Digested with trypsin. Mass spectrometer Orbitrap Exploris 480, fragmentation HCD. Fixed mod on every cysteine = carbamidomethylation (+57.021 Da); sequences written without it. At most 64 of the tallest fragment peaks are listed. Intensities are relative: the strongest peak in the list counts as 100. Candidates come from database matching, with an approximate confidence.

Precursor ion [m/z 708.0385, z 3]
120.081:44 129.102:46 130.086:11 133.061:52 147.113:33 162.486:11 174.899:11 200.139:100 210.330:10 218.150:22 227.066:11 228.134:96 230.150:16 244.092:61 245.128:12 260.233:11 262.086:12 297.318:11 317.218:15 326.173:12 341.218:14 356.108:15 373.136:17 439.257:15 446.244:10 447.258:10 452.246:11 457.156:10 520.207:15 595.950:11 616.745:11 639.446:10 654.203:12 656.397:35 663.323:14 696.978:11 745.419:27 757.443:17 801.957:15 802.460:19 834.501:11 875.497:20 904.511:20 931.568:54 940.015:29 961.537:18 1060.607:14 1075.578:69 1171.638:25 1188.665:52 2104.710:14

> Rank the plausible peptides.
DQEFIEATKEPGLTFVVAK, probability 99%

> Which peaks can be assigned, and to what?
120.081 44 imm F
129.102 46 y1-H2O+
130.086 11 y1-NH3+
133.061 52 none
147.113 33 y1+
162.486 11 none
174.899 11 none
200.139 100 y2-H2O+
210.330 10 none
218.150 22 y2+
227.066 11 b2-NH3+
228.134 96 none
230.150 16 none
244.092 61 b2+
245.128 12 none
260.233 11 none
262.086 12 none
297.318 11 none
317.218 15 y3+
326.173 12 none
341.218 14 none
356.108 15 b3-NH3+
373.136 17 b3+
439.257 15 none
446.244 10 none
447.258 10 int(TFVV)
452.246 11 none
457.156 10 none
520.207 15 b4+
595.950 11 none
616.745 11 none
639.446 10 none
654.203 12 none
656.397 35 none
663.323 14 none
696.978 11 none
745.419 27 y14++
757.443 17 none
801.957 15 y15++
802.460 19 y15++ M+1
834.501 11 y8+
875.497 20 y16++
904.511 20 none
931.568 54 y9+
940.015 29 y17++
961.537 18 none
1060.607 14 y10+
1075.578 69 none
1171.638 25 none
1188.665 52 none
2104.710 14 none

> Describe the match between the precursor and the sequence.
The calculated m/z equals 708.0404; accordingly, the error equals -2.7 ppm.

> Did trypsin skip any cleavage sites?
1, after K9.

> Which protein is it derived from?
(rape) hypothetical protein (BnaC08g15160D, A0A078H0E3, Brassica napus), residues 256 to 274 (shared; other genes: 2).

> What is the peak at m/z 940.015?
The signal at m/z 940.015 corresponds to y17++, namely the last 17 residues (EFIEATKEPGLTFVVAK), charge 2+.